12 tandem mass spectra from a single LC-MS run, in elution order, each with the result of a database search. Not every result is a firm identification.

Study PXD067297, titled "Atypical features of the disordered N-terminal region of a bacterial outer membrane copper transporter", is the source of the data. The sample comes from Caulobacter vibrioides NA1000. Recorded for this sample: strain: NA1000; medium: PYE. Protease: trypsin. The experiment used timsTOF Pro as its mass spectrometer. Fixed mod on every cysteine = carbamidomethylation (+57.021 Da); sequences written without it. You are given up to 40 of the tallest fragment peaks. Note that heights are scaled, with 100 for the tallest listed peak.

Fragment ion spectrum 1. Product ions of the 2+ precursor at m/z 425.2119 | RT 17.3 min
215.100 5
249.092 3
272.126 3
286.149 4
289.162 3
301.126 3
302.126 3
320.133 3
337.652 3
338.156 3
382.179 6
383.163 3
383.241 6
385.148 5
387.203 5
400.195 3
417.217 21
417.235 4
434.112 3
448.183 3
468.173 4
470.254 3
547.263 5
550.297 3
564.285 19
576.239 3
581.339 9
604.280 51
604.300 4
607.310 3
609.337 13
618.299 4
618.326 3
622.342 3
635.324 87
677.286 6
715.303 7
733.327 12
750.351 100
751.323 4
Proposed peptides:
- VDAFQNR | firm, 99%
Calculated monoisotopic mass: 848.4141 Da; Precursor mass error: -5.7 ppm; Explained intensity: 60%
Ions assigned: y6 at 750.351, y5 at 635.324, y3 at 417.217, y4 at 564.285, y6-NH3 at 733.327, y4-NH3 at 547.263, b2 at 215.100, y5-NH3 at 618.299, y3-NH3 at 400.195, y2 at 289.162

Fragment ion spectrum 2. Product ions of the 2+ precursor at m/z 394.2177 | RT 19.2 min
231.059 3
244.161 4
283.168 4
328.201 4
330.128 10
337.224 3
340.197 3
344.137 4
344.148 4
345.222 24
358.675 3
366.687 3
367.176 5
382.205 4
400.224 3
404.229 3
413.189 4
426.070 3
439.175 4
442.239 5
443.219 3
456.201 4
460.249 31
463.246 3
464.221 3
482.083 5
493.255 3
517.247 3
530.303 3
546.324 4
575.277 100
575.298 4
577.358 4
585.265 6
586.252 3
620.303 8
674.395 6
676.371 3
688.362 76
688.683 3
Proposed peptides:
- VLDDVAR | firm, 98%
Calculated monoisotopic mass: 786.4236 Da; Precursor mass error: -3.5 ppm; Explained intensity: 69%
Ions assigned: y5 at 575.277, y6 at 688.362, y4 at 460.249, y3 at 345.222, internal-DDV at 330.128, y4-H2O at 442.239, y3-NH3 at 328.201, b4 at 443.219, internal-DD at 231.059

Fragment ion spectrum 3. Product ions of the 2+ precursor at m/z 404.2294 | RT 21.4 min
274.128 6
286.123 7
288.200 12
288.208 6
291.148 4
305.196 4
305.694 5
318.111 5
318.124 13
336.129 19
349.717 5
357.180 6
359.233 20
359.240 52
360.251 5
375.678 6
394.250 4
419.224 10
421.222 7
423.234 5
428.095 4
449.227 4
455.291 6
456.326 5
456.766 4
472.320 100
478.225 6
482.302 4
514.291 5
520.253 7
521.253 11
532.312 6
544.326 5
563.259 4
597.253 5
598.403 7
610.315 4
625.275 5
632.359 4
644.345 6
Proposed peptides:
- [-17.0265]-QSHLAIR | good, 85%
- anything else | speculative, 15%
Calculated monoisotopic mass: 806.4399 Da; Precursor mass error: +5.4 ppm; Explained intensity: 53%
Ions assigned: y4 at 472.320, y3 at 359.240, b3 at 336.129, b3-H2O at 318.124, y2 at 288.200, b5 at 520.253, y4-NH3 at 455.291, y5^2+ at 305.196

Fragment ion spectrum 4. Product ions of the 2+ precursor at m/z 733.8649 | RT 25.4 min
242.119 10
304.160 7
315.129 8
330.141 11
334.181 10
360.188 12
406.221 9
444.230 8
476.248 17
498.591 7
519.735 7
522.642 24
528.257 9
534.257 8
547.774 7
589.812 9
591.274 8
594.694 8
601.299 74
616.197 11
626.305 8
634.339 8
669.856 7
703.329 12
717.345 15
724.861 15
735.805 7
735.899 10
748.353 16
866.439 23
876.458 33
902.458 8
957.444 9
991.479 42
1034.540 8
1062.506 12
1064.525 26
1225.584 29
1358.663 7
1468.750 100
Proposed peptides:
- GALYADKFPAEER | firm, 99%
Calculated monoisotopic mass: 1465.7201 Da; Precursor mass error: -3.3 ppm; Explained intensity: 45%
Ions assigned: y5 at 601.299, y8 at 991.479, y7 at 876.458, y10 at 1225.584, b8 at 866.439, b5 at 476.248, y6 at 748.353, prec-H2O^2+ at 724.861, b7^2+ at 360.188, y9 at 1062.506, b10 at 1034.540, b6 at 591.274, y2 at 304.160

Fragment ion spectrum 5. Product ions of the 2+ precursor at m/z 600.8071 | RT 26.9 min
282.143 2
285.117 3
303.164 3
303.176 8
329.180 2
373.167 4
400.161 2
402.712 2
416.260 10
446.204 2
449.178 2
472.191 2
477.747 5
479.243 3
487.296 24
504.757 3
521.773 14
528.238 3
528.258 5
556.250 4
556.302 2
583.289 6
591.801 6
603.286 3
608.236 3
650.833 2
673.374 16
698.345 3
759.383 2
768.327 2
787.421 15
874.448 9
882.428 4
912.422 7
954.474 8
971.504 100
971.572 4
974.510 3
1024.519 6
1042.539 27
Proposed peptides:
- GTAPSNWAIAGR | firm, 99%
Calculated monoisotopic mass: 1199.6047 Da; Precursor mass error: -4.2 ppm; Explained intensity: 76%
Ions assigned: y9 at 971.504, y10 at 1042.539, y5 at 487.296, y6 at 673.374, y7 at 787.421, y10^2+ at 521.773, y4 at 416.260, y8 at 874.448, y3 at 303.176, y9-NH3 at 954.474, y10-H2O at 1024.519, prec-H2O^2+ at 591.801, internal-PSNWA at 556.250, b6 at 528.238, b8-NH3 at 768.327

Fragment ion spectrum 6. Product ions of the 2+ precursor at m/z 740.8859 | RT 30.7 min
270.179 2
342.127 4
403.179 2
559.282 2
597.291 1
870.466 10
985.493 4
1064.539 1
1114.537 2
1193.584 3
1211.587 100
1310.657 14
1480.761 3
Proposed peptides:
- GVLPPAELEVDADR | tentative, 60%
- anything else | tentative, 40%
Ions assigned: y11 at 1211.587, y11-H2O at 1193.584, prec at 1480.761, y10 at 1114.537, b3 at 270.179, y11-H2O^2+ at 597.291

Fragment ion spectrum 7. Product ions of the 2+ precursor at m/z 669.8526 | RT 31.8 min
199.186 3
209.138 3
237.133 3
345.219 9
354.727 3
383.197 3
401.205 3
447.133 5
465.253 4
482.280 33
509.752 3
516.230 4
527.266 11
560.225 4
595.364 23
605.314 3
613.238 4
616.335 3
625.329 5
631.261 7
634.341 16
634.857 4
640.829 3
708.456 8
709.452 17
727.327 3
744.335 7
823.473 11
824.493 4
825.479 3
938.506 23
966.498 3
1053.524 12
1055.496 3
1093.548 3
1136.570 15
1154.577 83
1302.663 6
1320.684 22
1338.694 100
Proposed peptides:
- ALTDDDLLHVAR | firm, 99%
Calculated monoisotopic mass: 1337.6939 Da; Precursor mass error: -2.4 ppm; Explained intensity: 83%
Ions assigned: prec at 1338.694, y10 at 1154.577, y4 at 482.280, y5 at 595.364, y8 at 938.506, y11^2+ at 634.341, y10-H2O at 1136.570, y9 at 1053.524, y7 at 823.473, y9^2+ at 527.266, y3 at 345.219, y6 at 708.456, b6 at 631.261, b7 at 744.335, internal-TDDD at 447.133, y11-H2O^2+ at 625.329, y4-NH3 at 465.253, b6-H2O at 613.238, b5 at 516.230, y6^2+ at 354.727, internal-HV-CO at 209.138, b4 at 401.205, b10 at 1093.548, b4-H2O at 383.197, internal-HV at 237.133

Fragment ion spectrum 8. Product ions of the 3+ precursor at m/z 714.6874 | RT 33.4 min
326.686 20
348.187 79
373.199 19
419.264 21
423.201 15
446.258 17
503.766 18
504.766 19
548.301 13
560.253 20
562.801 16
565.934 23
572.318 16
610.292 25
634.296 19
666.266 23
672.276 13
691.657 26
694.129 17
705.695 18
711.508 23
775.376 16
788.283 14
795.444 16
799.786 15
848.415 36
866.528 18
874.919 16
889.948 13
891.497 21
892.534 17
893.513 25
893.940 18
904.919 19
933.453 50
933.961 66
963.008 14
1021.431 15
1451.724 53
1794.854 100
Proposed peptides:
- LYAVEDGPSGFDPAAPAHISK | good, 90%
Calculated monoisotopic mass: 2141.0429 Da; Precursor mass error: -1.2 ppm; Explained intensity: 45%
Ions assigned: y18 at 1794.854, b3 at 348.187, y19^2+ M+1 at 933.961, y15 at 1451.724, y19^2+ at 933.453, y17^2+ at 848.415, y9 at 891.497, y10^2+ at 503.766, y9^2+ at 446.258, y16-NH3^2+ at 775.376

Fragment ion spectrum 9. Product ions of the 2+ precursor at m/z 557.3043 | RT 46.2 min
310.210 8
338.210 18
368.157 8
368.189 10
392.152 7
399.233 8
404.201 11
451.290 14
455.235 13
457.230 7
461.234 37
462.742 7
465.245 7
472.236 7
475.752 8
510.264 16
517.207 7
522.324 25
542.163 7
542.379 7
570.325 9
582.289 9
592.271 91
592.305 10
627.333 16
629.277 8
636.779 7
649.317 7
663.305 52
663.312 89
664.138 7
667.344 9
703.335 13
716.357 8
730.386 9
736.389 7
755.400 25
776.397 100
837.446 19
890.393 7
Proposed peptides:
- [-17.0265]-QIIIAMGEGAK | good, 90%
Calculated monoisotopic mass: 1112.5900 Da; Precursor mass error: +3.6 ppm; Explained intensity: 52%
Ions assigned: y8 at 776.397, y6 at 592.271, y7 at 663.312, y5 at 461.234, b5 at 522.324, b3 at 338.210, b4 at 451.290, a3 at 310.210

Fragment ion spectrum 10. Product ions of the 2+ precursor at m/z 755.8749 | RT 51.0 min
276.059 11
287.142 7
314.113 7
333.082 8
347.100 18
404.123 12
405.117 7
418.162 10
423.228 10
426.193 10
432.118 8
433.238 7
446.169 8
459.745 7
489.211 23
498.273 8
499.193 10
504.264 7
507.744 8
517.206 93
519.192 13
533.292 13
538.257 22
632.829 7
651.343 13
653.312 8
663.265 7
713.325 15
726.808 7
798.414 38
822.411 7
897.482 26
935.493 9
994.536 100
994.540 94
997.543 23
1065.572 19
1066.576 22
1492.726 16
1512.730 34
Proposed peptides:
- LGDCAPVFLDFTR | firm, 99%
Calculated monoisotopic mass: 1509.7286 Da; Precursor mass error: +4.4 ppm; Explained intensity: 57%
Ions assigned: y8 at 994.536, b5 at 517.206, y6 at 798.414, y7 at 897.482, a5 at 489.211, y4 at 538.257, y9 M+1 at 1066.576, y9 at 1065.572, internal-DCA at 347.100, b7 at 713.325, y9^2+ at 533.292, y5 at 651.343, internal-GDCA at 404.123, y3 at 423.228, b5-H2O at 499.193, b4 at 446.169

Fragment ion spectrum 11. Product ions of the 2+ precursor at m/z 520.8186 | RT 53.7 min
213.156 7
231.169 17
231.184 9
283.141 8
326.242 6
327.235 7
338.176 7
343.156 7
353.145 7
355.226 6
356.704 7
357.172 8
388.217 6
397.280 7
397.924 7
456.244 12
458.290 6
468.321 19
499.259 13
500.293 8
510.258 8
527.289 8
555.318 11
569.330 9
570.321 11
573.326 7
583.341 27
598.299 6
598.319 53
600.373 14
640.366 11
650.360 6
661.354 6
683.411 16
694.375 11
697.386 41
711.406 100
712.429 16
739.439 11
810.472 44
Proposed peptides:
- VIAALDQVLV | good, 95%
Calculated monoisotopic mass: 1039.6277 Da; Precursor mass error: -4.9 ppm; Explained intensity: 49%
Ions assigned: b7 at 711.406, b8 at 810.472, b6 at 583.341, b5 at 468.321, y2 at 231.169, a7 at 683.411, internal-LDQV at 456.244, y7-H2O at 739.439, y5-H2O at 555.318, b7-NH3 at 694.375, y5 at 573.326, b2 at 213.156, y4 at 458.290

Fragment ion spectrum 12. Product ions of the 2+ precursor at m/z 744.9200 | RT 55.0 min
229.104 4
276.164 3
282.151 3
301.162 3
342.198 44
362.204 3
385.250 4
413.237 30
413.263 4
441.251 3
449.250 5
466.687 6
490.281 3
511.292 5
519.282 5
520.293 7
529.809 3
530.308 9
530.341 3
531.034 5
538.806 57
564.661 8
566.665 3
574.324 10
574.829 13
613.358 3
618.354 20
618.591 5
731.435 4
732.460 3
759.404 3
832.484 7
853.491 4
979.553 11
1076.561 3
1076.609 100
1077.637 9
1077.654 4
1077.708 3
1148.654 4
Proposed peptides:
- IDLAPFTLVAATTR | firm, 99%
Calculated monoisotopic mass: 1487.8348 Da; Precursor mass error: -6.3 ppm; Explained intensity: 73%
Ions assigned: y10 at 1076.609, y10^2+ at 538.806, b3 at 342.198, b4 at 413.237, y6 at 618.354, y11^2+ M+1 at 574.829, y9 at 979.553, y11^2+ at 574.324, y8 at 832.484, y5 at 519.282, y7 at 731.435, y9^2+ at 490.281, internal-FTL at 362.204, y2 at 276.164